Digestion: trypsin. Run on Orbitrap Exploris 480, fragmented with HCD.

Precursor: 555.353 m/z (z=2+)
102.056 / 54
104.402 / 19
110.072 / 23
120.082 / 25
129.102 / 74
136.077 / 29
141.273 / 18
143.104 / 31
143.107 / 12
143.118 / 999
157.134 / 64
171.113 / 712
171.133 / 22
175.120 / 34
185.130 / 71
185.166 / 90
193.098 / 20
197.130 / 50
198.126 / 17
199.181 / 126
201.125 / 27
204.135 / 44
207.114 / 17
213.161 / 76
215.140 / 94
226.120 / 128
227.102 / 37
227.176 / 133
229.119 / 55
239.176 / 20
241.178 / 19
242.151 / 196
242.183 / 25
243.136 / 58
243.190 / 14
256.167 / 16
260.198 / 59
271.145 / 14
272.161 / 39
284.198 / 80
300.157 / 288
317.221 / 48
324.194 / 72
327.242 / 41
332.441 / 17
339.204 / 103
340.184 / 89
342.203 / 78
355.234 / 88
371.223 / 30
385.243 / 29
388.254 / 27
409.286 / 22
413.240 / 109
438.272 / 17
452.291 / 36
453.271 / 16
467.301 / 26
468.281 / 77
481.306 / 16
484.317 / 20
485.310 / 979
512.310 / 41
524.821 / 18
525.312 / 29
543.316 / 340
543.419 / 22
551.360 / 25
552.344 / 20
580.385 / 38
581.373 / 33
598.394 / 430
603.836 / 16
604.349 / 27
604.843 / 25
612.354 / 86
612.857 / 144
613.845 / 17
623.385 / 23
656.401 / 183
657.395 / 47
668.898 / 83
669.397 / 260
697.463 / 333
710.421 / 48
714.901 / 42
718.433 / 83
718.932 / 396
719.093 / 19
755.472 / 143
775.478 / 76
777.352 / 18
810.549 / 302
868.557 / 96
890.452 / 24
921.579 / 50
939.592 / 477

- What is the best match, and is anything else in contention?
  AVELVLPQLK
Reliability: near certain
Lower-ranked matches: none close

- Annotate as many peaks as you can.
  102.056 (imm. E); 129.102 (y1-H2O); 143.118 (a2); 171.113 (b2); 185.166 (internal-LV-CO); 198.126 (internal-PQ-CO); 201.125 (internal-VE-CO); 213.161 (internal-LV); 215.140 (internal-EL-CO); 226.120 (internal-PQ); 229.119 (internal-VE); 242.151 (internal-QL); 243.136 (internal-EL); 260.198 (y2); 272.161 (a3); 300.157 (b3); 324.194 (internal-VEL-H2O); 339.204 (internal-LPQ); 342.203 (internal-VEL); 388.254 (y3); 413.240 (b4); 438.272 (internal-VLPQ); 452.291 (internal-LPQL); 467.301 (y4-H2O); 468.281 (y4-NH3); 484.317 (a5); 485.310 (y4); 512.310 (b5); 581.373 (y5-NH3); 598.394 (y5); 697.463 (y6); 810.549 (y7); 921.579 (y8-H2O); 939.592 (y8)